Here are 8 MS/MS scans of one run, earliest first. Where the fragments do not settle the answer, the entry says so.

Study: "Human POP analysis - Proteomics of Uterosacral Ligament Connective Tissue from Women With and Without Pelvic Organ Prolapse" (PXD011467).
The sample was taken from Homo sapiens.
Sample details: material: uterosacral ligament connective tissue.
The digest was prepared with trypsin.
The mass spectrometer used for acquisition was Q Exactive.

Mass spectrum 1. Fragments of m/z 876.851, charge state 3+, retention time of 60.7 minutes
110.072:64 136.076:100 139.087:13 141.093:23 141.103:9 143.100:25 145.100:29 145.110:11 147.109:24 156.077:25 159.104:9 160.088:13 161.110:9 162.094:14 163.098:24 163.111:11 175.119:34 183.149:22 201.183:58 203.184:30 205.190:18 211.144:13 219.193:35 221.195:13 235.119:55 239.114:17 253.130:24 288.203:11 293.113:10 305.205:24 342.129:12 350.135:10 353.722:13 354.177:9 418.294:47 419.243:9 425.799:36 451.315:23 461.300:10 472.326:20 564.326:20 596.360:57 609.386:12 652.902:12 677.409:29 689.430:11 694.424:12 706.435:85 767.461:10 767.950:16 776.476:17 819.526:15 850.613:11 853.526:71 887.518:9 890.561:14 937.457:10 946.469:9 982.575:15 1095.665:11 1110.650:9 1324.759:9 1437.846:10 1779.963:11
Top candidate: [+304.2054]-LK[+304.2054]PEDITQIQ[+0.9840]PQQLVLR
Chance of being right: 98%
Cleavages seen: 9 of 16
Order not shown by the fragments: P3-D5, T7-Q8, P11-V15
Ion assignments:
110.072 64 ?
136.076 100 ?
139.087 13 ?
141.093 23 ?
141.103 9 ?
143.100 25 ?
145.100 29 ?
145.110 11 ?
147.109 24 ?
156.077 25 ?
159.104 9 ?
160.088 13 ?
161.110 9 ?
162.094 14 ?
163.098 24 ?
163.111 11 ?
175.119 34 y1
183.149 22 ?
201.183 58 ?
203.184 30 ?
205.190 18 ?
211.144 13 ?
219.193 35 ?
221.195 13 ?
235.119 55 ?
239.114 17 ?
253.130 24 ?
288.203 11 y2
293.113 10 ?
305.205 24 ?
342.129 12 int. PED
350.135 10 ?
353.722 13 ?
354.177 9 int. PQQ
418.294 47 b1
419.243 9 ?
425.799 36 b2++
451.315 23 ?
461.300 10 ?
472.326 20 ?
564.326 20 ?
596.360 57 b5++
609.386 12 ?
652.902 12 b6++
677.409 29 ?
689.430 11 ?
694.424 12 b7-H2O++
706.435 85 ?
767.461 10 b8++
767.950 16 ?
776.476 17 ?
819.526 15 ?
850.613 11 b2
853.526 71 y7
887.518 9 ?
890.561 14 ?
937.457 10 ?
946.469 9 ?
982.575 15 y8
1095.665 11 y9
1110.650 9 ?
1324.759 9 y11
1437.846 10 y12
1779.963 11 ?

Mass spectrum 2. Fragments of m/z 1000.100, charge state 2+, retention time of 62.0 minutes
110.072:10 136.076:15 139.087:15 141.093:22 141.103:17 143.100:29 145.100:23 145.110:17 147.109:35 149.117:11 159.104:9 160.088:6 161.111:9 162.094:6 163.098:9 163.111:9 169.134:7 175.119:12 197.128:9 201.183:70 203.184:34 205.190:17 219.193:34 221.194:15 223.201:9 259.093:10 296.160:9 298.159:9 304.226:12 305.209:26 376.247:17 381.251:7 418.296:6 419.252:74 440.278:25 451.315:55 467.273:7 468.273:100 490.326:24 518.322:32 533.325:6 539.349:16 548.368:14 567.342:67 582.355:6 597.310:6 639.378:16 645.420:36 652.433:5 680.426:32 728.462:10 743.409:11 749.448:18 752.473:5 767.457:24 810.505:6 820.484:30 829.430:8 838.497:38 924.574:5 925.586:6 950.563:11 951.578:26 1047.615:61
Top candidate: [+304.2054]-YVISAIPPTLGMK[+304.2054] selected as M+1
Chance of being right: 99%
Cleavages seen: 10 of 12
Order not shown by the fragments: P8-L10
Ion assignments:
110.072 10 ?
136.076 15 immonium Y
139.087 15 ?
141.093 22 ?
141.103 17 ?
143.100 29 ?
145.100 23 ?
145.110 17 ?
147.109 35 ?
149.117 11 ?
159.104 9 ?
160.088 6 ?
161.111 9 ?
162.094 6 ?
163.098 9 ?
163.111 9 ?
169.134 7 ?
175.119 12 ?
197.128 9 ?
201.183 70 ?
203.184 34 ?
205.190 17 ?
219.193 34 ?
221.194 15 ?
223.201 9 ?
259.093 10 ?
296.160 9 int. PPT
298.159 9 ?
304.226 12 ?
305.209 26 intact tag
376.247 17 ?
381.251 7 ?
418.296 6 ?
419.252 74 ?
440.278 25 a1
451.315 55 y1
467.273 7 y6-NH3++
468.273 100 b1
490.326 24 ?
518.322 32 ?
533.325 6 ?
539.349 16 a2
548.368 14 ?
567.342 67 b2
582.355 6 y2
597.310 6 ?
639.378 16 y3
645.420 36 ?
652.433 5 a3
680.426 32 b3
728.462 10 ?
743.409 11 ?
749.448 18 b4-H2O
752.473 5 ?
767.457 24 b4
810.505 6 a5
820.484 30 b5-H2O
829.430 8 ?
838.497 38 b5
924.574 5 ?
925.586 6 ?
950.563 11 y6
951.578 26 b6
1047.615 61 y7

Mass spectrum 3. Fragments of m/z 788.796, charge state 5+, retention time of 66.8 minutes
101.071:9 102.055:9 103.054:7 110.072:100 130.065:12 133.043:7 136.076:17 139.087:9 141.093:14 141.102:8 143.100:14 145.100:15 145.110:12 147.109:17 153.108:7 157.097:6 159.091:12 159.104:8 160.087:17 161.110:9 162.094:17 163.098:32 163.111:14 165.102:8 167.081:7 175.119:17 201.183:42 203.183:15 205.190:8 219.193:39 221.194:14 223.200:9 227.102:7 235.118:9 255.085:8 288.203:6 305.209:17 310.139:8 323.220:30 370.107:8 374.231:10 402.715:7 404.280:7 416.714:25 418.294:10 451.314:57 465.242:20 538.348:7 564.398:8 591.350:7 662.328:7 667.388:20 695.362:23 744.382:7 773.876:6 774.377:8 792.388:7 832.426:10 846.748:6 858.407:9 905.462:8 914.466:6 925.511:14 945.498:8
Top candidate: [+304.2054]-FGGEHIPNSPFHVLAC[+57.0215]DPLPHEEEPSEVPQLR selected as M+1
Chance of being right: 65%
Ion assignments:
101.071 9 immonium Q
102.055 9 immonium E
103.054 7 ?
110.072 100 immonium H
130.065 12 ?
133.043 7 immonium C(cam)
136.076 17 ?
139.087 9 ?
141.093 14 ?
141.102 8 ?
143.100 14 ?
145.100 15 ?
145.110 12 ?
147.109 17 ?
153.108 7 ?
157.097 6 ?
159.091 12 ?
159.104 8 ?
160.087 17 ?
161.110 9 ?
162.094 17 ?
163.098 32 ?
163.111 14 ?
165.102 8 ?
167.081 7 ?
175.119 17 y1
201.183 42 ?
203.183 15 ?
205.190 8 ?
219.193 39 ?
221.194 14 ?
223.200 9 ?
227.102 7 ?
235.118 9 ?
255.085 8 ?
288.203 6 y2
305.209 17 ?
310.139 8 ?
323.220 30 ?
370.107 8 ?
374.231 10 ?
402.715 7 ?
404.280 7 ?
416.714 25 b5++
418.294 10 ?
451.314 57 ?
465.242 20 ?
538.348 7 ?
564.398 8 ?
591.350 7 ?
662.328 7 b10-NH3++
667.388 20 ?
695.362 23 b4
744.382 7 b11++
773.876 6 y13++
774.377 8 y13++ iso1
792.388 7 ?
832.426 10 b5
846.748 6 ?
858.407 9 ?
905.462 8 ?
914.466 6 ?
925.511 14 y8
945.498 8 b6

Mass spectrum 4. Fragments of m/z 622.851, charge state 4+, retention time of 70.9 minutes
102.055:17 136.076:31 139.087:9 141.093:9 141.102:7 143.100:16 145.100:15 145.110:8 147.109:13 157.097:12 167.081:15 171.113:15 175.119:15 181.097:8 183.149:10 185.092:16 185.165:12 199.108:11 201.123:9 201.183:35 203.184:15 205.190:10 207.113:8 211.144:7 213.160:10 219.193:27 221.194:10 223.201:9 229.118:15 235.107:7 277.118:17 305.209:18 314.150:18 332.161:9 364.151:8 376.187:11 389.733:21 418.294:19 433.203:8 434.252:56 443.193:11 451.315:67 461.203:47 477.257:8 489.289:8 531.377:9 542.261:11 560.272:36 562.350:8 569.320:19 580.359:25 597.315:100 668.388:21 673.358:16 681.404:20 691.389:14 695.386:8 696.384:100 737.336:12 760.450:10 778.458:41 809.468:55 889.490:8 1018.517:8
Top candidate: [+304.2054]-EYVLPSFEVIVEPTEK[+304.2054] selected as M+1
Chance of being right: 99%
Cleavages seen: 8 of 15
Order not shown by the fragments: P5-E12
Ion assignments:
102.055 17 immonium E
136.076 31 immonium Y
139.087 9 ?
141.093 9 ?
141.102 7 ?
143.100 16 ?
145.100 15 ?
145.110 8 ?
147.109 13 ?
157.097 12 int. PS-CO
167.081 15 int. PS-H2O
171.113 15 int. PT-CO
175.119 15 ?
181.097 8 int. PT-H2O
183.149 10 int. LP-CO
185.092 16 int. PS
185.165 12 int. VL-CO
199.108 11 int. PT
201.123 9 int. EV-CO
201.183 35 ?
203.184 15 ?
205.190 10 ?
207.113 8 int. SF-CO
211.144 7 int. LP
213.160 10 int. VL
219.193 27 ?
221.194 10 ?
223.201 9 ?
229.118 15 int. EV
235.107 7 int. SF
277.118 17 int. FE
305.209 18 intact tag
314.150 18 int. PSF-H2O
332.161 9 int. PSF
364.151 8 int. SFE
376.187 11 int. FEV
389.733 21 y4++
418.294 19 ?
433.203 8 ?
434.252 56 b1
443.193 11 ?
451.315 67 y1
461.203 47 int. PSFE
477.257 8 ?
489.289 8 ?
531.377 9 ?
542.261 11 ?
560.272 36 int. PSFEV
562.350 8 y2-H2O
569.320 19 a2
580.359 25 y2
597.315 100 b2
668.388 21 a3
673.358 16 ?
681.404 20 y3
691.389 14 ?
695.386 8 ?
696.384 100 b3
737.336 12 ?
760.450 10 y4-H2O
778.458 41 y4
809.468 55 b4
889.490 8 y5-H2O
1018.517 8 ?

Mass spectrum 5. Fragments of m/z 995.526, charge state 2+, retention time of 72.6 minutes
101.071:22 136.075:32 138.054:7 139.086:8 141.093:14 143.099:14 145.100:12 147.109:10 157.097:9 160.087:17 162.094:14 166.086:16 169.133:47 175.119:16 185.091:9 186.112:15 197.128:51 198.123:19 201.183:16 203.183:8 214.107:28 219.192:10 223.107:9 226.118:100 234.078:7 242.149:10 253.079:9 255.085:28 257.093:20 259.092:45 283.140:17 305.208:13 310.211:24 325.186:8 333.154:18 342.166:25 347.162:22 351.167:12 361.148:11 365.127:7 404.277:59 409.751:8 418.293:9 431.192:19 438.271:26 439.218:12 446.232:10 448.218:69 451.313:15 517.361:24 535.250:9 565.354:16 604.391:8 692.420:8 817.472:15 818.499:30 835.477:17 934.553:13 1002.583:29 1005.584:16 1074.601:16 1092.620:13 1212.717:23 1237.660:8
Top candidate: [+304.2054]-VISSGSVASYVTSPQGF
Chance of being right: 99%
Cleavages seen: 12 of 16
Order not shown by the fragments: S4-S6, Y10-T12
Ion assignments:
101.071 22 immonium Q
136.075 32 immonium Y
138.054 7 ?
139.086 8 ?
141.093 14 ?
143.099 14 ?
145.100 12 ?
147.109 10 ?
157.097 9 ?
160.087 17 ?
162.094 14 ?
166.086 16 y1
169.133 47 ?
175.119 16 ?
185.091 9 ?
186.112 15 ?
197.128 51 ?
198.123 19 ?
201.183 16 ?
203.183 8 ?
214.107 28 ?
219.192 10 ?
223.107 9 y2
226.118 100 ?
234.078 7 ?
242.149 10 ?
253.079 9 ?
255.085 28 ?
257.093 20 ?
259.092 45 ?
283.140 17 int. PQG
305.208 13 ?
310.211 24 ?
325.186 8 ?
333.154 18 y3-H2O
342.166 25 ?
347.162 22 ?
351.167 12 y3
361.148 11 ?
365.127 7 ?
404.277 59 b1
409.751 8 ?
418.293 9 ?
431.192 19 y4-NH3
438.271 26 ?
439.218 12 ?
446.232 10 ?
448.218 69 y4
451.313 15 ?
517.361 24 b2
535.250 9 y5
565.354 16 ?
604.391 8 b3
692.420 8 ?
817.472 15 b6-H2O
818.499 30 ?
835.477 17 b6
934.553 13 b7
1002.583 29 ?
1005.584 16 b8
1074.601 16 b9-H2O
1092.620 13 b9
1212.717 23 ?
1237.660 8 b10-H2O

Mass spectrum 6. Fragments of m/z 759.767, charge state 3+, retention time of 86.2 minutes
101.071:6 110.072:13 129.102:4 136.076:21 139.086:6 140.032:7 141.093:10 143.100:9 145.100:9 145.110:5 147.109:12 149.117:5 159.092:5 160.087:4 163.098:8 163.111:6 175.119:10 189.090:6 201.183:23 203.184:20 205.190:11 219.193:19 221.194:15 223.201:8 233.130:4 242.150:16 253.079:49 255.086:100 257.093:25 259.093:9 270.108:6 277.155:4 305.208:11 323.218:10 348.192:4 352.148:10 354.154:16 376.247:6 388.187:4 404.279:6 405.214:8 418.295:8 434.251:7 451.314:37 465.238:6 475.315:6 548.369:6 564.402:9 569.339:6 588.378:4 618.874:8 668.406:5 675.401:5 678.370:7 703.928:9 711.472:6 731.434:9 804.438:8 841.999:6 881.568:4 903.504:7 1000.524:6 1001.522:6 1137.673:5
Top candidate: unknown

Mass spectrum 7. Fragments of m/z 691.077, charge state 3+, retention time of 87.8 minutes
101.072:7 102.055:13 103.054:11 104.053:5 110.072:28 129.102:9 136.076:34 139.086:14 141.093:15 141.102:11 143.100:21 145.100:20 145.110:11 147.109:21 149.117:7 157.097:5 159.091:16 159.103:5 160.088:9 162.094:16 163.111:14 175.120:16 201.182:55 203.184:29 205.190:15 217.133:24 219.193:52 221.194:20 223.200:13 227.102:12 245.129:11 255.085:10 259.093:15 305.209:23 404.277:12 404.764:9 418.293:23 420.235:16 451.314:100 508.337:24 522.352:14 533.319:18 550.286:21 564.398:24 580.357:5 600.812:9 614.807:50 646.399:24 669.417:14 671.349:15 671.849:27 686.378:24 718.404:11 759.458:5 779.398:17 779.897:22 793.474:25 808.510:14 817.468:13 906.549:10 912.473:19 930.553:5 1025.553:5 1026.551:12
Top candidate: [+304.2054]-DIIFLLDGSANVGK[+304.2054] selected as M+1
Chance of being right: 99%
Cleavages seen: 7 of 13
Order not shown by the fragments: L6-V12
Ion assignments:
101.072 7 ?
102.055 13 ?
103.054 11 ?
104.053 5 ?
110.072 28 ?
129.102 9 ?
136.076 34 ?
139.086 14 ?
141.093 15 ?
141.102 11 ?
143.100 21 ?
145.100 20 ?
145.110 11 ?
147.109 21 ?
149.117 7 ?
157.097 5 ?
159.091 16 ?
159.103 5 ?
160.088 9 ?
162.094 16 ?
163.111 14 ?
175.120 16 ?
201.182 55 ?
203.184 29 ?
205.190 15 ?
217.133 24 ?
219.193 52 ?
221.194 20 ?
223.200 13 ?
227.102 12 ?
245.129 11 ?
255.085 10 ?
259.093 15 ?
305.209 23 intact tag
404.277 12 ?
404.764 9 ?
418.293 23 ?
420.235 16 b1
451.314 100 y1
508.337 24 y2
522.352 14 ?
533.319 18 b2
550.286 21 ?
564.398 24 ?
580.357 5 ?
600.812 9 ?
614.807 50 ?
646.399 24 b3
669.417 14 ?
671.349 15 ?
671.849 27 ?
686.378 24 ?
718.404 11 ?
759.458 5 ?
779.398 17 ?
779.897 22 ?
793.474 25 b4
808.510 14 ?
817.468 13 y13-NH3++
906.549 10 b5
912.473 19 ?
930.553 5 ?
1025.553 5 ?
1026.551 12 ?

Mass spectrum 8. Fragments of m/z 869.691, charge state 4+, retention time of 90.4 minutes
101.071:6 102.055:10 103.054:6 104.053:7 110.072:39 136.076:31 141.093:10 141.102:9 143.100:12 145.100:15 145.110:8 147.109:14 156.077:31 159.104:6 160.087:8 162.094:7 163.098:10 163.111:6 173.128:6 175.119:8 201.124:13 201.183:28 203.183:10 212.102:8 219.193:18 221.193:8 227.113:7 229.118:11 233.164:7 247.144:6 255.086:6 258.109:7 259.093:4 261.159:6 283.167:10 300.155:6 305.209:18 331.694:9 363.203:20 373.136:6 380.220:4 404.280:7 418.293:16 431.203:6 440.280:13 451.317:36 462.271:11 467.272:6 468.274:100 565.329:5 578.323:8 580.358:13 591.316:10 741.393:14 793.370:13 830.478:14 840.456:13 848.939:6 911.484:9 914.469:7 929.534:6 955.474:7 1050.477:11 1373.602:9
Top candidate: [+304.2054]-YPPPAVESDAADIVFLIDSSEGVRPDGFAH
Chance of being right: 90%
Cleavages seen: 10 of 29
Order not shown by the fragments: P3-A5, E7-I17, D18-E21, V23-D26, G27-F28
Ion assignments:
101.071 6 ?
102.055 10 immonium E
103.054 6 ?
104.053 7 ?
110.072 39 immonium H
136.076 31 immonium Y
141.093 10 ?
141.102 9 ?
143.100 12 ?
145.100 15 ?
145.110 8 ?
147.109 14 ?
156.077 31 y1
159.104 6 ?
160.087 8 ?
162.094 7 ?
163.098 10 ?
163.111 6 ?
173.128 6 ?
175.119 8 ?
201.124 13 ?
201.183 28 ?
203.183 10 ?
212.102 8 ?
219.193 18 ?
221.193 8 ?
227.113 7 y2
229.118 11 ?
233.164 7 ?
247.144 6 ?
255.086 6 ?
258.109 7 int. DAA
259.093 4 ?
261.159 6 ?
283.167 10 ?
300.155 6 y8+++
305.209 18 intact tag
331.694 9 ?
363.203 20 int. PPPA
373.136 6 int. DAAD
380.220 4 ?
404.280 7 ?
418.293 16 ?
431.203 6 y4
440.280 13 a1
451.317 36 ?
462.271 11 int. PPPAV
467.272 6 ?
468.274 100 b1
565.329 5 b2
578.323 8 ?
580.358 13 ?
591.316 10 int. PPPAVE
741.393 14 ?
793.370 13 ?
830.478 14 b5
840.456 13 ?
848.939 6 ?
911.484 9 ?
914.469 7 ?
929.534 6 b6
955.474 7 y9
1050.477 11 ?
1373.602 9 y13